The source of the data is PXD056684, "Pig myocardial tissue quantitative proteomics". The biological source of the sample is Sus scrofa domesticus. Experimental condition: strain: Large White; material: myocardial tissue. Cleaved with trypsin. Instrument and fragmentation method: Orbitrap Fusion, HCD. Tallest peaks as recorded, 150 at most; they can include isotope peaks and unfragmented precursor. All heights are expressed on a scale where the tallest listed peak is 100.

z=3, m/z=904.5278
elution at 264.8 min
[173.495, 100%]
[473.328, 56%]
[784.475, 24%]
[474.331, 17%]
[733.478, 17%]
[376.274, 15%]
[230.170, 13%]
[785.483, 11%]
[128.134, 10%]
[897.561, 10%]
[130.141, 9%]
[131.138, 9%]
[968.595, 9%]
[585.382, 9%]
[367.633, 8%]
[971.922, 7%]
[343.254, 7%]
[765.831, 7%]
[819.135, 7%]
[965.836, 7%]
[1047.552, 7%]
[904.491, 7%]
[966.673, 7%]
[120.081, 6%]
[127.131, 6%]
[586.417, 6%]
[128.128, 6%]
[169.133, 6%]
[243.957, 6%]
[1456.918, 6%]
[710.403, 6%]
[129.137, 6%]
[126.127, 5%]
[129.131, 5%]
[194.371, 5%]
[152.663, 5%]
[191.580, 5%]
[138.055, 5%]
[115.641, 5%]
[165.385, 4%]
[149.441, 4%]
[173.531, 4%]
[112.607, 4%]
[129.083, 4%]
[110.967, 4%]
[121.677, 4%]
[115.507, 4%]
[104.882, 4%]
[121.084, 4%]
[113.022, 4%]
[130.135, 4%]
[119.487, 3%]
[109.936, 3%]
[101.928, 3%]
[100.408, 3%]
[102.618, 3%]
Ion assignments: y1+ +K(tmt) 376.274; y2+ +P 473.328; y3+ +L 586.417; y4+ +F 733.478; b1+ +(tmt)-L 343.254; b3+ +LE 585.382; b5+ +AQ 784.475; b6+ +I 897.561; b7+ +A 968.595; imm F 120.081; intact tag 230.170; reporter ion 126.127; reporter ion 127.131; reporter ion 128.128; reporter ion 128.134; reporter ion 129.131; reporter ion 129.137; reporter ion 130.135; reporter ion 130.141; reporter ion 131.138; y2+ 13C 474.331; b5+ 13C 785.483
Shortlist:
1. (tmt)-LLEAQIASGGVVDPVNSVFLPK(tmt) - fairly high, 90%
Calculated monoisotopic mass: 2710.5675 Da
Error: -2.2 ppm
Explained intensity: 50%
Backbone bonds with an ion: 9 of 21
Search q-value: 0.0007
Measured neutral mass: 2710.562 Da
Order taken from the database: L2-E3, A4-Q5, S8-V18